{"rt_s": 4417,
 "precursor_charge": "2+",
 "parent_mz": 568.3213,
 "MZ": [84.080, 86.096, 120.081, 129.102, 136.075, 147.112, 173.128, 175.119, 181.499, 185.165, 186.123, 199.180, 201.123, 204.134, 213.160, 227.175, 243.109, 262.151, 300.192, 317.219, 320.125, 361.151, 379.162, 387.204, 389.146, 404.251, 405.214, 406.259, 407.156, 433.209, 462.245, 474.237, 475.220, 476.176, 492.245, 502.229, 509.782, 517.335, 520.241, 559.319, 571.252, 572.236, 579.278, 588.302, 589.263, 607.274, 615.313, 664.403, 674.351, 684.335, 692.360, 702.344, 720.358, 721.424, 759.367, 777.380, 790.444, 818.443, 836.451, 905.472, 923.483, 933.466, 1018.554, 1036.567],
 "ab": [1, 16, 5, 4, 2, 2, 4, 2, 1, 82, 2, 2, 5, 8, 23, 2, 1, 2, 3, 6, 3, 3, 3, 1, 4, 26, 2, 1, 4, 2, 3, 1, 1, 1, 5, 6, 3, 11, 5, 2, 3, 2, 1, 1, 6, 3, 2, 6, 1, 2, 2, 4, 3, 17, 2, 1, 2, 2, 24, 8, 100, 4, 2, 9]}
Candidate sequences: {"VLSN(+0.98)GFISLGK": "firm"}
Modifications: deamidation on N4
Calculated monoisotopic mass: 1134.6285 Da
Error: -0.4 ppm
Matched intensity: 82%
Cleavages seen: 10 of 10
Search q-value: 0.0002
Source protein: Myb-like domain-containing protein (KIW84_054049, A0A9D5AGZ2)
Protein positions: 503-513
Organism: Pisum sativum
Residues whose order the peaks leave open: none
Peak assignments: 923.483 -> y9 | 185.165 -> a2 | 404.251 -> y4 | 836.451 -> y8 | 213.160 -> b2 | 721.424 -> y7 | 86.096 -> imm(L/I) | 517.335 -> y5 | 1036.567 -> y10 | 905.472 -> y9-18 | 204.134 -> y2 | 317.219 -> y3 | 664.403 -> y6 | 120.081 -> imm(F) | 201.123 -> internal LS | 173.128 -> internal LS-28 | 129.102 -> y1-18 | 407.156 -> internal SN(+0.98)GF | 300.192 -> b3 | 509.782 -> y10-18(2+) | 462.245 -> y9(2+) | 320.125 -> internal N(+0.98)GF | 147.112 -> y1 | 559.319 -> precursor-18(2+) | 186.123 -> y2-18 | 405.214 -> internal GFIS | 433.209 -> internal N(+0.98)GFI | 1018.554 -> y10-18 | 818.443 -> y8-18 | 84.080 -> imm(K-17)

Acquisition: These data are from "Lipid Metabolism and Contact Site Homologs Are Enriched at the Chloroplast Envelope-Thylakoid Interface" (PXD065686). The sample derives from Lathyrus oleraceus. The peptides result from digestion with trypsin. Tandem mass spectra were obtained on Orbitrap Eclipse.